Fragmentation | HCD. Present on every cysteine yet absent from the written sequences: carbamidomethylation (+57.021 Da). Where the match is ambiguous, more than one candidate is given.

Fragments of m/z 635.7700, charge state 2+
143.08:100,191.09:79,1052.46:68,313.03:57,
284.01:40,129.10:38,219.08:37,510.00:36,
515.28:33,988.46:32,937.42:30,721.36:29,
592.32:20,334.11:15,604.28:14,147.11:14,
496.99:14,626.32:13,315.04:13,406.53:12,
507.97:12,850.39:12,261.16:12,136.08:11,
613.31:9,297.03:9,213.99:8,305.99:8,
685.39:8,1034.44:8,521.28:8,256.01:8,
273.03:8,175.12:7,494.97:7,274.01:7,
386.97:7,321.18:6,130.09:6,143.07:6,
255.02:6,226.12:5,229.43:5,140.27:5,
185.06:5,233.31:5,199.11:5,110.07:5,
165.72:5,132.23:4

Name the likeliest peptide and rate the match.
SMDSEEAM(+15.99)INK
Certainty: 99%
Other contenders: none in contention

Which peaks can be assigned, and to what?
129.10 y1-H2O, 130.09 y1-NH3, 147.11 y1, 191.09 a2, 219.08 b2, 261.16 y2, 334.11 b3, 521.28 y4, 592.32 y5, 721.36 y6, 850.39 y7, 937.42 y8, 988.46 y9-CH4SO, 1034.44 y9-H2O, 1052.46 y9

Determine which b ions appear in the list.
b2 and b3.